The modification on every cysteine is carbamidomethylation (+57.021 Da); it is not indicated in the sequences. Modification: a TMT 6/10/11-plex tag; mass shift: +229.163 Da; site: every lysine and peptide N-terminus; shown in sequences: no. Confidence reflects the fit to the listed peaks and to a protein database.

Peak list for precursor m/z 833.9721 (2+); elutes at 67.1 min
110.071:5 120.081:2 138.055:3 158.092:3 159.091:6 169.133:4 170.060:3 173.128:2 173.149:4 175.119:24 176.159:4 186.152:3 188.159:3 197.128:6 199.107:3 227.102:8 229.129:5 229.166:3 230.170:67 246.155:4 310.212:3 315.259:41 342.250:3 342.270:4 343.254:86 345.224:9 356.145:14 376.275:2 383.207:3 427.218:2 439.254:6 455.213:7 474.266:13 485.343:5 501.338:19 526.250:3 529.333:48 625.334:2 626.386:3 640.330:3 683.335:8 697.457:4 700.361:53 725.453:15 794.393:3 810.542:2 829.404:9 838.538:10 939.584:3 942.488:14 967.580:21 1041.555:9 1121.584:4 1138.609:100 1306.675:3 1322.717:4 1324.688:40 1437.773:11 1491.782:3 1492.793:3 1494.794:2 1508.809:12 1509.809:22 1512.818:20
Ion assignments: 158.092: y1-NH3; 159.091: immonium W; 169.133: int(PV-CO); 175.119: y1; 197.128: int(PV); 199.107: int(EP-CO); 227.102: int(EP); 229.129: y2-NH3; 230.170: tag ion; 246.155: y2; 310.212: int(PVL); 315.259: a1; 343.254: b1; 345.224: y3; 356.145: int(EPE); 383.207: int(WPV); 439.254: int(PVLE); 455.213: int(PEEV); 474.266: y4; 501.338: a2; 526.250: int(PEEVA); 529.333: b2; 626.386: b3; 683.335: y6-NH3; 697.457: a4; 700.361: y6; 725.453: b4; 810.542: a5; 829.404: y7; 838.538: b5; 939.584: a6; 942.488: y8; 967.580: b6; 1041.555: y9; 1121.584: y10-NH3; 1138.609: y10; 1306.675: y11-H2O; 1322.717: b9; 1324.688: y11
Possible sequences:
  LWPVLEPEEVAR | 99%
Modified residues: only the fixed ones
Explained intensity: 84%
Bond coverage: 10 of 11
Protein's organism: Mus musculus
Precursor neutral mass: 1665.930 Da
Stretches of unproven order: P7-E8

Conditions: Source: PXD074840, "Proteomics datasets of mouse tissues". Sample species: Mus musculus. Tissue lysis in RIPA, acetone precipitation, trypsin digestion, TMT11plex labelling, ZIC-HILIC glycopeptide enrichment; Vanquish Neo nanoLC, Orbitrap Exploris 240, DDA stepped HCD. Protease used: trypsin. For these measurements the instrument was Orbitrap Exploris 240 and fragmentation was done by HCD.